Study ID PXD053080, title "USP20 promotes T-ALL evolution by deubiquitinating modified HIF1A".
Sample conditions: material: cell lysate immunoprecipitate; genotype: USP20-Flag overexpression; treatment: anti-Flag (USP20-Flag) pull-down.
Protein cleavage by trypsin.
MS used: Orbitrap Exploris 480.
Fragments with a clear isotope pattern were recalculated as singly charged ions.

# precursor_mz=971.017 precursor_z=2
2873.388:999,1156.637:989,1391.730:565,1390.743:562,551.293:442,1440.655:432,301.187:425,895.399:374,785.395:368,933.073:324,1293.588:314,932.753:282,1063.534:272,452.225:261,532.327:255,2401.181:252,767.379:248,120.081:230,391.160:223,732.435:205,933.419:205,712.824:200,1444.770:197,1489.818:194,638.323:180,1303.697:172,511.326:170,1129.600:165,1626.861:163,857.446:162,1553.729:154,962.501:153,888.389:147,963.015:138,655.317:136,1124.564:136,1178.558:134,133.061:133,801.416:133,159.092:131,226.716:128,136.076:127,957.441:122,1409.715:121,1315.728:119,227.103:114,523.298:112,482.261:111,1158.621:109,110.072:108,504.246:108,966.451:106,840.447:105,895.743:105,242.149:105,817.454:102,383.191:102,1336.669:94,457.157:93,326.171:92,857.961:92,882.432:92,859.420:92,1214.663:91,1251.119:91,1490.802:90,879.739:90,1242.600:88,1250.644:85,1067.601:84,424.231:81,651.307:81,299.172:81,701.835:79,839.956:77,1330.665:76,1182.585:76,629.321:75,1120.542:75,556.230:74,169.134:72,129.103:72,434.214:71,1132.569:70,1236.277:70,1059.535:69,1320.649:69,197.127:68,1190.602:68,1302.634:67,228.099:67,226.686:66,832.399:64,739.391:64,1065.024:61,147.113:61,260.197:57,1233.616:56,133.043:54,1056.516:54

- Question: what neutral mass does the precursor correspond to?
  Multiplying (m/z − 1.00728) by 2 gives a neutral mass of 1940.019 Da.

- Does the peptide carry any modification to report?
  None.

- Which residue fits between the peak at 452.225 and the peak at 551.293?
  The step is 99.068; valine (V) has residue mass 99.068 and matches it.

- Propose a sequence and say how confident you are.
  1. INSHVSFPLEGLDLRPF, 0.99

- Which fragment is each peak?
  immonium H at 110.072, immonium F at 120.081, a4 at 424.231, b4-H2O at 434.214, b4 at 452.225, a5 at 523.298, y4 at 532.327, b5 at 551.293, b6 at 638.323, b7-H2O at 767.379, b7 at 785.395, y7 at 817.454, b15²⁺ at 839.956, y15²⁺ at 857.446, b8 at 882.432, precursor-NH3²⁺ at 962.501, b10 at 1124.564, y10 at 1156.637, y11 at 1303.697, y12 at 1390.743, b13 at 1409.715, y13 at 1489.818, y14 at 1626.861

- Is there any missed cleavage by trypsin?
  Missed sites: 0.

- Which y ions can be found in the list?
  y4, y7, y10, y11, y12, y13, y14 and y15.